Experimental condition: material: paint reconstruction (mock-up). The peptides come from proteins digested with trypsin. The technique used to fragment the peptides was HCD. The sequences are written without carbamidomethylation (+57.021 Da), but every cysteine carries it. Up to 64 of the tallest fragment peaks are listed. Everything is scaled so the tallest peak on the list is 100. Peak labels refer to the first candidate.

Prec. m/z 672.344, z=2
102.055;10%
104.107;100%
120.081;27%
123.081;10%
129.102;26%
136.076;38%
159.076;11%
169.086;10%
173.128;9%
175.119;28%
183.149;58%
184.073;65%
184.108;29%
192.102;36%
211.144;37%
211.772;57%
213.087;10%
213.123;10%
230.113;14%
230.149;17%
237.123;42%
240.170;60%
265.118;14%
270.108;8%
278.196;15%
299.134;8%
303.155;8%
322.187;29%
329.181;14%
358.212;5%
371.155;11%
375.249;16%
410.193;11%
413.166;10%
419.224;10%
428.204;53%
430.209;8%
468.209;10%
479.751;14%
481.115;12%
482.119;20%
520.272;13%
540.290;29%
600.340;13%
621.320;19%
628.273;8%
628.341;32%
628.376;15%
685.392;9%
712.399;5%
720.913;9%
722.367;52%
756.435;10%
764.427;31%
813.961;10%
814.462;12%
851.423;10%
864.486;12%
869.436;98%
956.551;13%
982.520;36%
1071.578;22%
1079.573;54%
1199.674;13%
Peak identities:
120.081,imm(F)
129.102,y1-18
136.076,imm(Y)
237.123,a2
265.118,b2
358.212,int(PLF)
419.224,y4
520.272,y5
540.290,y10(2+)
621.320,y6
722.367,y7
851.423,y8-18
869.436,y8
982.520,y9
1079.573,y10
Putative peptide: YTPLFTTTGSQK, probability 99%
Modifications: none
Formula: C61H94N14O20
Calculated monoisotopic mass: 1342.6769 Da
From protein: Apolipoprotein B (APOB, A0A8V0XV56)
Protein positions: 3567-3578
Precursor neutral mass: 1342.673 Da
Order taken from the database: Y1-T2, G9-K12